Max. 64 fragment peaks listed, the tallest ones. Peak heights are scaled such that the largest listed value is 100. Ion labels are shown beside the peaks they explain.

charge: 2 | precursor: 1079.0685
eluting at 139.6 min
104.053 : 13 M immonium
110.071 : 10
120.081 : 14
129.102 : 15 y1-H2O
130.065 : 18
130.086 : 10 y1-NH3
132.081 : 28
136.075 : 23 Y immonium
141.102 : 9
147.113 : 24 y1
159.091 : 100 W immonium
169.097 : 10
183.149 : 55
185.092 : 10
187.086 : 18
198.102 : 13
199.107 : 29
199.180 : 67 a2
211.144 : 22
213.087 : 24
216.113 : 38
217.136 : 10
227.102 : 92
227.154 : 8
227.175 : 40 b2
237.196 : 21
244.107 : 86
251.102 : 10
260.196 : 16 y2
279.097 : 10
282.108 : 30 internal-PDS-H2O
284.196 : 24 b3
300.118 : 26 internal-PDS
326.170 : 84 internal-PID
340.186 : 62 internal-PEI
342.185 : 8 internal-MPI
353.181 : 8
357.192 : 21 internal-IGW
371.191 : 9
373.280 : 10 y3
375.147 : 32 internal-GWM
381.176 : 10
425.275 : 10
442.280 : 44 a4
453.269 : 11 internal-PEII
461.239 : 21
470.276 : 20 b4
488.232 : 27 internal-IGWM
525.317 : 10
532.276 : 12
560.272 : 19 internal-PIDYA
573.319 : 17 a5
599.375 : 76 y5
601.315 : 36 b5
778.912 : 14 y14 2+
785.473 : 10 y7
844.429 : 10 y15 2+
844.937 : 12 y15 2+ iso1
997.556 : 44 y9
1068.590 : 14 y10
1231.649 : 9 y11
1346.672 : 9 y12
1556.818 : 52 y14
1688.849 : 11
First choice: LIGWMPIDYAPDSVPEIIK
Reliability: secure, 99%
Theoretical neutral mass: 2156.1228 Da
Matched intensity: 62%
From protein: Bm4435 (Bm4435, A0A4E9EYK4)
Taxon: Brugia malayi

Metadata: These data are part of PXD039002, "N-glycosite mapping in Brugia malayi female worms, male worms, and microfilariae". Sample source (organism): Brugia malayi. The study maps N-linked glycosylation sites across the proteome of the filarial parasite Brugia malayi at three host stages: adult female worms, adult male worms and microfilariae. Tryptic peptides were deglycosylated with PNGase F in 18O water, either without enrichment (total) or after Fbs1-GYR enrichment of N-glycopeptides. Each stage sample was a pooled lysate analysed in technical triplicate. Protease for the digest: trypsin. Mass spectrometer: Q Exactive. Fragmentation method: HCD.